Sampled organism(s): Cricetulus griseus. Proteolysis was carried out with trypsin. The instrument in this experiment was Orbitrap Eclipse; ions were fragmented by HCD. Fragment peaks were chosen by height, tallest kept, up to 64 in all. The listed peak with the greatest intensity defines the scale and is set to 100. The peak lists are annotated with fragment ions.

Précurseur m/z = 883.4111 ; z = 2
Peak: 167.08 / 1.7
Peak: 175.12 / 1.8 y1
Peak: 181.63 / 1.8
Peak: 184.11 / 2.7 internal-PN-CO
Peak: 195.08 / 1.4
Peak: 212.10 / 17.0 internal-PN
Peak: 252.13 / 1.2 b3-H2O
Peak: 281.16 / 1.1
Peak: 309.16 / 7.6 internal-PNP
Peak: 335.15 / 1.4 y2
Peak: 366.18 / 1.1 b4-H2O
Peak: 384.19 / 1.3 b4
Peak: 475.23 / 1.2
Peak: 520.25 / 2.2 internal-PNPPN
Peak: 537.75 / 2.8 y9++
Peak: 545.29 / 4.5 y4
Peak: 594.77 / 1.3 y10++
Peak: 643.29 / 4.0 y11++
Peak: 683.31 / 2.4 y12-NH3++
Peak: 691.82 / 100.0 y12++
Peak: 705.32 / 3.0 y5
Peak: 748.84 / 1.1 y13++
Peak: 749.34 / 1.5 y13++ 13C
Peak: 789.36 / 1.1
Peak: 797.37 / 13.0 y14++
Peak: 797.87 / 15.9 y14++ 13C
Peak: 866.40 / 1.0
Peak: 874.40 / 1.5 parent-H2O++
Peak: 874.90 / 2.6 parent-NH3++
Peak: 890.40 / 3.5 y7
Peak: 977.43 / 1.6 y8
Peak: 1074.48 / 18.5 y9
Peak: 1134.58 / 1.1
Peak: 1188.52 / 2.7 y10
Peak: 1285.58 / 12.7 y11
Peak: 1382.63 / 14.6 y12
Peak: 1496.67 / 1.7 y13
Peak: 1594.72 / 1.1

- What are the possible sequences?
  1) ATPNPPNPSGQC[+57.0215]PIC[+57.0215]R (confidence 99%)

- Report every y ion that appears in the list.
  y1, y2, y4, y5, y7, y8, y9, y10, y11, y12, y13 and y14.

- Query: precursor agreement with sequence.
  Using the theoretical m/z of 883.4091, one obtains an error of +2.3 ppm.

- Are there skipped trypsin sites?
  None.